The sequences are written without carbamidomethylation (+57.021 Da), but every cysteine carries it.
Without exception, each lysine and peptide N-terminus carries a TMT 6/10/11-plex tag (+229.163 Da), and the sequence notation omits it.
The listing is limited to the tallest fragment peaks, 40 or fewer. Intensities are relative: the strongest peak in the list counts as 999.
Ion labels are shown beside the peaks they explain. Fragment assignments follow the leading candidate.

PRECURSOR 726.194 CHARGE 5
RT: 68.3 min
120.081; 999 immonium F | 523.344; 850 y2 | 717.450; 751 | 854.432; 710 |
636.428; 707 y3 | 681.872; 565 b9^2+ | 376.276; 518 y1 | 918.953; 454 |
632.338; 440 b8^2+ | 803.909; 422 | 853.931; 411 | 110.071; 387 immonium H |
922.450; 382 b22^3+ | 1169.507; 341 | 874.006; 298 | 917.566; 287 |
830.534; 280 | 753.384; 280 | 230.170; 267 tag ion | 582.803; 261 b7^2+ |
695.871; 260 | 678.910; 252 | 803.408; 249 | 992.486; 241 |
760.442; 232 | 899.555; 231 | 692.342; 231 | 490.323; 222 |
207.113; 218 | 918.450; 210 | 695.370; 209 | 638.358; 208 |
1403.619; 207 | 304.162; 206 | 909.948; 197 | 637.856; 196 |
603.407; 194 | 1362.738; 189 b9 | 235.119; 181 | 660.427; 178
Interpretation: RWYDVQSVVPHPGSRPDSLEDDLILFK, 90%
Modifications: only the fixed ones
Share of listed intensity explained: 40%
Backbone bonds with an ion: 7 of 26
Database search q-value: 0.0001
Protein: Complement factor D (Cfd, P03953)
Taxon: Mus musculus
Observed mass: 3625.934 Da

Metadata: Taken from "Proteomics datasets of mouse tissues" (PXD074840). Sampled organism(s): Mus musculus. Sample conditions: strain: C57BL/6N; sex: male and female mixed in TMT set. Digestion was done with trypsin. Spectra were recorded on Orbitrap Exploris 240 using HCD fragmentation.